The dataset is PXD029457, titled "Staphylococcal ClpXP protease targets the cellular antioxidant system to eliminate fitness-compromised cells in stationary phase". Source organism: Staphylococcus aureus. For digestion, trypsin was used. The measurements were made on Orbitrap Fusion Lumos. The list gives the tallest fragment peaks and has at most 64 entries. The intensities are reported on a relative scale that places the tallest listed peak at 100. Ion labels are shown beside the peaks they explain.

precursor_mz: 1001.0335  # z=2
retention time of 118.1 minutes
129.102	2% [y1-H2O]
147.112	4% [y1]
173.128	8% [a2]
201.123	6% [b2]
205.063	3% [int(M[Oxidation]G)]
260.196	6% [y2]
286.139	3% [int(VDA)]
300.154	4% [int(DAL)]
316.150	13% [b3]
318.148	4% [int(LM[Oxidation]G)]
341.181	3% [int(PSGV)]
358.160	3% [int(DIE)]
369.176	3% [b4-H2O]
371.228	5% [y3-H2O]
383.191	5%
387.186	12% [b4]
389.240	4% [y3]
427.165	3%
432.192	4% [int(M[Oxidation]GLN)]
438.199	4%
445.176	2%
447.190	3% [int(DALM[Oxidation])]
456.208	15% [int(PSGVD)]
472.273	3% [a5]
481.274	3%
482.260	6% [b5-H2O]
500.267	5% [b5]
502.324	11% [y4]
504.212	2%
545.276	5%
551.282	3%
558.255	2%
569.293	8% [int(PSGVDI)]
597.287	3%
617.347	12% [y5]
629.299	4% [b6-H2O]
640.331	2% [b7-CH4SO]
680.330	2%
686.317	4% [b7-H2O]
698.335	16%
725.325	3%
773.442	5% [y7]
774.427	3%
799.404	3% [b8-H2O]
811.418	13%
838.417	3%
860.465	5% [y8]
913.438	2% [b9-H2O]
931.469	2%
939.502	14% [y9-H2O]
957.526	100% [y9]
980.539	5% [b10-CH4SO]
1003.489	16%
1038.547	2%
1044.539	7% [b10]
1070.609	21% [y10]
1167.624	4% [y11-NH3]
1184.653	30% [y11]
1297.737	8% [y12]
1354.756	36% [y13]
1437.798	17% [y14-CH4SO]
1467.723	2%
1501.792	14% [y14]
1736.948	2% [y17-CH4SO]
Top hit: TVDALM[Oxidation]GLNLPSGVDIEIK - firm, 99%
Mods: oxidation on M6 | Formula: C87H149N21O30S | Calculated mass: 2000.0500 Da | Precursor mass error: +1.2 ppm | Explained intensity: 82% | Taxon: Staphylococcus aureus | Precursor neutral mass: 2000.052 Da | Order taken from the database: T1-V2, G13-V14